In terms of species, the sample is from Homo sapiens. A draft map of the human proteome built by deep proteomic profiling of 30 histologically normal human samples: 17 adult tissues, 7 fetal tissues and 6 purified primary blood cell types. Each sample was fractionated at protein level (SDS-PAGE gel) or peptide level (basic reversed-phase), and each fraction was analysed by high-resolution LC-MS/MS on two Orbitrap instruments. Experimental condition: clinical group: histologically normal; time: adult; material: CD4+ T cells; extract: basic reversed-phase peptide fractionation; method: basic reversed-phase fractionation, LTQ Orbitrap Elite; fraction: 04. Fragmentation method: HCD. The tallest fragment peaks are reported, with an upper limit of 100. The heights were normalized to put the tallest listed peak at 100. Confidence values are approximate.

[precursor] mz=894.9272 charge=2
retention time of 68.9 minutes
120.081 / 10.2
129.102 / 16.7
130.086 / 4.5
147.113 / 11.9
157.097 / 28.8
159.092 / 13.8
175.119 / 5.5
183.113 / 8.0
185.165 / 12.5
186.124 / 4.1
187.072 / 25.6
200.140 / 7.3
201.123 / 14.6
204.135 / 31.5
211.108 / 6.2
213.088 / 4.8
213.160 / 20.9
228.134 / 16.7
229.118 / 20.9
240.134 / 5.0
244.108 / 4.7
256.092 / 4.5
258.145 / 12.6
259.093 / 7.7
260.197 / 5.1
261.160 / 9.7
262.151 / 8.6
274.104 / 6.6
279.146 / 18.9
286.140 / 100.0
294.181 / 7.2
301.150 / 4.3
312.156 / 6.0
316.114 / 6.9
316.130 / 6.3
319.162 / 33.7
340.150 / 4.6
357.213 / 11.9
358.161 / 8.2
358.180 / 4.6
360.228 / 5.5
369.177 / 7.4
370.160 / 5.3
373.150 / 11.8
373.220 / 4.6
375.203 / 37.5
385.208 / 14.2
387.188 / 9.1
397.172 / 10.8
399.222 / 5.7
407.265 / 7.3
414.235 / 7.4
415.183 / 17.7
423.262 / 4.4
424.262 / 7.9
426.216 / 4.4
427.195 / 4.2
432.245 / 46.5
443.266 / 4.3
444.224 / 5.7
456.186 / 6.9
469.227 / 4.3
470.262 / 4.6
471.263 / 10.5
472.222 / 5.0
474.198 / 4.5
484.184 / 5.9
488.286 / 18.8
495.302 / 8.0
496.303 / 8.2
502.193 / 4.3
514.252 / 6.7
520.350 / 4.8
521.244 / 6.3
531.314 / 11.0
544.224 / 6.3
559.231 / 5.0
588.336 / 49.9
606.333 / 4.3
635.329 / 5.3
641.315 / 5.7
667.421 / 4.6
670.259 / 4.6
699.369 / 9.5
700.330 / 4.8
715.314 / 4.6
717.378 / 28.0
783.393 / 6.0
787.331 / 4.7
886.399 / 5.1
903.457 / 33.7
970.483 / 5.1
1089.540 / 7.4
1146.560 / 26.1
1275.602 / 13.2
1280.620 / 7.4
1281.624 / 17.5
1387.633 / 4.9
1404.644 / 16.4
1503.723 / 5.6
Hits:
1. VGEVEEGWWEGVLN[+0.9840]GK - 0.99
Monoisotopic mass: 1787.8366 Da; Precursor mass error: +1.8 ppm; Explained intensity: 61%; Backbone bonds with an ion: 14 of 15; From protein: SH3 domain-containing kinase-binding protein 1 (SH3KBP1, Q96B97); Location: 128-143; Observed mass: 1787.840 Da; Order not shown by the fragments: V1-G2
Fragment matches:
a2 129.102
y1-17 130.086
y1 147.113
b2 157.097
W immonium 159.092
y2-18 186.124
GE internal 187.072
EV-28 internal 201.123
y2 204.135
EV-18 internal 211.108
EV internal 229.118
GW internal 244.108
a3 258.145
EE internal 259.093
b3 286.140
y3-18 301.150
EEG internal 316.114
WE internal 316.130
y3 319.162
EVE-18 internal 340.150
a4 357.213
EVE internal 358.161
EGW internal 373.150
b4 385.208
EGVL internal 399.222
y4-18 414.235
GEVE internal 415.183
y4 432.245
WEGV internal 472.222
EEGW internal 502.193
b5 514.252
y5 531.314
EGWW internal 559.231
y6 588.336
y7-18 699.369
y7 717.378
b8 886.399
y8 903.457
y9 1089.540
y10 1146.560
y11 1275.602
y12 1404.644
y13 1503.723
Further peaks fit a co-eluting peptide: VLFFPDVWHC[+57.0215]LPTR [z=2] - y1 175.119, b2 213.160, b3 360.228, y3 373.220, y6 783.393, y10 1280.620